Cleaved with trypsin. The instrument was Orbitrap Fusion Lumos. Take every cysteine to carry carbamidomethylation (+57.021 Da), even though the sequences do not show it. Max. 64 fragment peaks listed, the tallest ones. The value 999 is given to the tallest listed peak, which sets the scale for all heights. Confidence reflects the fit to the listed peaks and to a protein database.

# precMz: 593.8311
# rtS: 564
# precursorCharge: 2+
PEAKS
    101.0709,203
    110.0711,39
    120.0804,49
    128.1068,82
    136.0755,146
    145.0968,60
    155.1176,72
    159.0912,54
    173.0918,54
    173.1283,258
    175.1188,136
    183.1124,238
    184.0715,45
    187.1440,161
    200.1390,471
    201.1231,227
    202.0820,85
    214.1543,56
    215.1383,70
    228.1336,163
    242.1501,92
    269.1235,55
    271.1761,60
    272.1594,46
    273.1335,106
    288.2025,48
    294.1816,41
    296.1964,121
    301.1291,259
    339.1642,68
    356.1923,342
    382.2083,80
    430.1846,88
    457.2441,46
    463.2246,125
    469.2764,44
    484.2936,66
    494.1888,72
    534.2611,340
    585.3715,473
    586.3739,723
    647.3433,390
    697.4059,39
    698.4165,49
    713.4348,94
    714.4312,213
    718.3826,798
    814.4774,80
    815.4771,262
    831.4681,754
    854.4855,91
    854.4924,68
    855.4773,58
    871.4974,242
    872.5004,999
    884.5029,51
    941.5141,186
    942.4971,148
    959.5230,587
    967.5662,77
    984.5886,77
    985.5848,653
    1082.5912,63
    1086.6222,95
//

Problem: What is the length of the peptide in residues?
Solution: 11 amino acid residues.

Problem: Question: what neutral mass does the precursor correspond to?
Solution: Applying (m/z − 1.00728) × 2 yields 1185.648 Da.

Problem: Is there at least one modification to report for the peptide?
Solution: No.

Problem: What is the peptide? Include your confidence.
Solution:
- NLQLALANSSR	high

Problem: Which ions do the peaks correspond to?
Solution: y1 175.1188; y4 463.2246; y5 534.2611; y6 647.3433; y7 718.3826; y8 831.4681; y9 959.5230; b2 228.1336; b3 356.1923; b4 469.2764; y9-H2O 941.5141; y9-NH3 942.4971; b3-NH3 339.1642; a2 200.1390; Imm-Q 101.0709

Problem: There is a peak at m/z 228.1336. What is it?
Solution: Peak at m/z 228.1336, assigned b2: the first 2 residues (NL), charge 1+.

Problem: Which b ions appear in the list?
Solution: b2, b3 and b4.

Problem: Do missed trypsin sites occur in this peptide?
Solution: It has none.